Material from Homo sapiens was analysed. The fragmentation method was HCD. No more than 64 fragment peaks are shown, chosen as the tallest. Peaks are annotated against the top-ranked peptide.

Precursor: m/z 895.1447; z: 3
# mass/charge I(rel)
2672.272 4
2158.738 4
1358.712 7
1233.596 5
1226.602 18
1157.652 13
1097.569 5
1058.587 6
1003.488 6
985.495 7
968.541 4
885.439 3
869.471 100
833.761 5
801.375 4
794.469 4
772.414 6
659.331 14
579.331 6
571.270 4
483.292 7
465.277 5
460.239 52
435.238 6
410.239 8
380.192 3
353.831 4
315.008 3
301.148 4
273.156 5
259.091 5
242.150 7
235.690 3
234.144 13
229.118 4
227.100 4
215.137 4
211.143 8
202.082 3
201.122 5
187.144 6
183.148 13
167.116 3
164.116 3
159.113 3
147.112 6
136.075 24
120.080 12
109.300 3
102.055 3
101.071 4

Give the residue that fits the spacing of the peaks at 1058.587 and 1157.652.
The match is valine (V): gap 99.065, residue mass 99.068.

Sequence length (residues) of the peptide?
The peptide is 25 residues long.

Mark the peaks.
y1 147.112, y2 234.144, y4 460.239, y6 659.331, y7 772.414, y8 869.471, y8++ 435.238, y9 968.541, y10 1097.569, b2 242.150, b4 483.292, b7 794.469, b9 1058.587, b10 1157.652, b13 1358.712, y5-NH3 571.270, b4-H2O 465.277, a1 101.071, internal PL-CO 183.148, internal LT-CO 187.144, internal VE-CO 201.122, internal SGG 202.082, internal PL 211.143, internal LT 215.137, internal PE 227.100, internal VE 229.118, internal EE 259.091, internal VSGG 301.148, internal PLAQ 410.239, immonium E 102.055, immonium Y 136.075

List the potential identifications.
QLIQPLTTYVSGGVEEVPLAQPESK (99%)

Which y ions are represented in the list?
y1, y2, y4, y6, y7, y8, y9 and y10.

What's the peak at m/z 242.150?
m/z 242.150, ion b2, the first 2 residues (QL), charge 1+.